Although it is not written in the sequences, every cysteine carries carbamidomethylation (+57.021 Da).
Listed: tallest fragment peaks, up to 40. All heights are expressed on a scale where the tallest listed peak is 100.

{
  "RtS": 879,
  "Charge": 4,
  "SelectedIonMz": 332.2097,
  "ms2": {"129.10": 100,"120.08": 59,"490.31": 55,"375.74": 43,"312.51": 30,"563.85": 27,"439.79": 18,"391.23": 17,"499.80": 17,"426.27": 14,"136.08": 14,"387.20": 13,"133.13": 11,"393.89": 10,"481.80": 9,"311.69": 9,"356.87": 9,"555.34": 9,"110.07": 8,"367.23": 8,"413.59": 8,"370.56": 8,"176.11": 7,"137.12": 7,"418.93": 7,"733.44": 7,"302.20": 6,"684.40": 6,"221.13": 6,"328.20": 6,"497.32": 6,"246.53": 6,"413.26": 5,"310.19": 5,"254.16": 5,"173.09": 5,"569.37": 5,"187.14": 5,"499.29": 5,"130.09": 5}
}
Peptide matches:
1) AKFTKPRPRPK, 99%
Chemical formula: C61H104N20O13 | Precursor error: +0.4 ppm | Intensity explained: 59% | Bonds covered: 6 of 10 | Protein: Hypoxia up-regulated protein 1 (HYOU1, Q9Y4L1) | Taxon: Homo sapiens | Neutral mass: 1324.810 Da | Order taken from the database: P6-R7, P8-K11
Fragment matches:
129.10 → y1-H2O
120.08 → imm(F)
490.31 → y8++
375.74 → y6++
563.85 → y9++
439.79 → y7++
555.34 → y9-NH3++
367.23 → y6-NH3++
418.93 → y10+++
733.44 → y6-NH3
328.20 → b6-H2O++
497.32 → y4
254.16 → int(PR)
130.09 → y1-NH3

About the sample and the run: Taxonomy: Homo sapiens. Sample conditions: strain: HCT116; material: cells; medium: SILAC RPMI 1640 with dialysed fetal bovine serum; method: triple SILAC, Q Exactive DDA Top12 proteome. Digestion of the proteins employed trypsin. Method used for fragmentation: HCD.